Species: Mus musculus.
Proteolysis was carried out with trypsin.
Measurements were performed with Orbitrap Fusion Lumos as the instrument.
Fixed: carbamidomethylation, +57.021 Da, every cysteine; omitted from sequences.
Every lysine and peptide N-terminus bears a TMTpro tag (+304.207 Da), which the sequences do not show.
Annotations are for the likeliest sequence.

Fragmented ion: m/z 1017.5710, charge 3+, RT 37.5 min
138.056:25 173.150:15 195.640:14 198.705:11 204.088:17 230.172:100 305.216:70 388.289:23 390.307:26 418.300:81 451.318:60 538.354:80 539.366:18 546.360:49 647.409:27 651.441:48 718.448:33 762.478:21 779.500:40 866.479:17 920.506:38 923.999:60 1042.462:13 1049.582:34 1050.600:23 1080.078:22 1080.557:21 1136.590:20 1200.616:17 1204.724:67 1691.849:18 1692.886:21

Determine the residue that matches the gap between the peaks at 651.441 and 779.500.
With a residue mass of 128.059, glutamine (Q) matches the gap of 128.059.

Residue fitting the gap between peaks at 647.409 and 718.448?
With a residue mass of 71.037, alanine (A) matches the gap of 71.039.

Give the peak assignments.
451.318 y1, 538.354 y2, 651.441 y3, 779.500 y4, 1204.724 y8, 418.300 b1, 546.360 b2, 647.409 b3, 718.448 b4, 920.506 b6, 1136.590 b8, 866.479 b10++, 923.999 b11++, 1080.078 b14++, 762.478 y4-NH3, 390.307 a1, 305.216 intact tag

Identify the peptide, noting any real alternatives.
  LQTASDESYKDPTNIQLSK	0.99

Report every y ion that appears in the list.
y1, y2, y3, y4 and y8.

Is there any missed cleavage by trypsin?
1, namely after K10.